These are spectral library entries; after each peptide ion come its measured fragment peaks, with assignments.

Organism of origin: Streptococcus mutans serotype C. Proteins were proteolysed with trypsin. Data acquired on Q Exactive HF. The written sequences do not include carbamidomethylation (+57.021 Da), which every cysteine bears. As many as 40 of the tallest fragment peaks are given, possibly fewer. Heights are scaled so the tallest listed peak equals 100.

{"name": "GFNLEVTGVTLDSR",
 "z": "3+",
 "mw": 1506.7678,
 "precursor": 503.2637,
 "mz_array": [136.076, 120.081, 262.150, 591.310, 177.102, 187.144, 377.177, 456.224, 283.143, 175.119, 647.335, 747.402, 129.102, 299.061, 260.198, 244.093, 647.829, 848.442, 357.177, 216.174, 200.140, 490.263, 568.763, 478.240, 228.134, 147.113, 201.124, 642.301, 215.139, 133.086, 205.097, 486.258, 496.226, 690.379, 500.280, 110.072, 513.740, 183.114, 319.138, 426.210],
 "intensity_array": [100, 80, 79, 65, 43, 39, 31, 31, 28, 27, 25, 25, 19, 18, 18, 18, 17, 17, 16, 15, 15, 15, 14, 13, 13, 13, 12, 12, 11, 11, 11, 10, 9, 9, 9, 8, 6, 6, 5, 5],
 "ion": ["", "Imm-F", "y2+", "y5+", "a2+", "int(TL-CO)", "y3+", "", "", "y1+", "", "y7+", "", "", "", "", "", "y8+", "int(NLE)", "", "int(NL-CO)", "y4+", "", "", "int(NL)", "", "int(VT)", "", "int(TL)", "", "b2+", "", "", "y6+", "", "", "", "int(VT-H2O)", "b3+", ""]}
Match probability: 0.99

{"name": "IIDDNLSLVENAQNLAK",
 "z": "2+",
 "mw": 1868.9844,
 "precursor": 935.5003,
 "mz_array": [1186.641, 986.524, 887.456, 199.180, 1099.610, 458.186, 571.272, 758.414, 526.249, 345.103, 227.176, 445.273, 1643.826, 554.242, 1299.724, 644.374, 216.111, 573.334, 754.368, 218.149, 639.331, 684.356, 1413.758, 870.440, 736.351, 430.193, 543.277, 969.495, 640.297, 623.266, 508.240, 1169.605, 228.135, 343.161, 1644.801, 753.373, 1528.785, 413.167, 457.231, 147.113],
 "intensity_array": [100, 74, 69, 49, 45, 39, 28, 27, 25, 25, 24, 23, 21, 21, 18, 16, 16, 15, 14, 13, 13, 13, 12, 12, 11, 11, 11, 11, 11, 10, 10, 10, 10, 9, 9, 9, 9, 8, 6, 6],
 "ion": ["y11+", "y9+", "y8+", "a2+", "y10+", "int(IDDN)", "b5+", "y7+", "", "int(DDN)", "b2+", "y4+", "y15+", "b5-NH3+", "y12+", "y6+", "", "y5+", "b7-NH3+", "y2+", "", "b6+", "y13+", "", "", "int(DNLS)", "a5+", "y9-NH3+", "", "", "", "y11-NH3+", "int(NL)", "int(DNL)", "", "b7-H2O+", "y14+", "", "b4+", "y1+"]}
Match probability: 0.99

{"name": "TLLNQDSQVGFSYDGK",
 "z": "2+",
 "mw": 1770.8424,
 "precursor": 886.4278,
 "mz_array": [187.143, 215.138, 773.343, 569.254, 204.133, 217.142, 319.158, 1203.532, 1088.501, 873.406, 482.220, 872.409, 1445.614, 228.133, 1087.493, 136.075, 1202.517, 716.322, 1558.648, 243.108, 129.102, 1331.584, 983.440, 1314.563, 132.077, 211.108, 358.134, 186.123, 328.222, 1472.775, 147.112, 932.462, 755.326, 130.086],
 "intensity_array": [100, 77, 62, 37, 30, 26, 25, 25, 25, 21, 21, 19, 19, 18, 13, 12, 12, 12, 10, 7, 7, 6, 5, 5, 5, 5, 4, 4, 4, 4, 4, 4, 4, 4],
 "ion": ["a2+", "b2+", "y7+", "y5+", "y2+", "", "y3+", "", "", "", "y4+", "y8+", "", "int(LN)", "y10+", "Imm-Y", "y11+", "y6+", "", "int(NQ)", "y1-H2O+", "", "y9-NH3+", "", "", "", "int(NQD)", "y2-H2O+", "b3+", "", "y1+", "", "y7-H2O+", "y1-NH3+"]}
Match probability: 0.99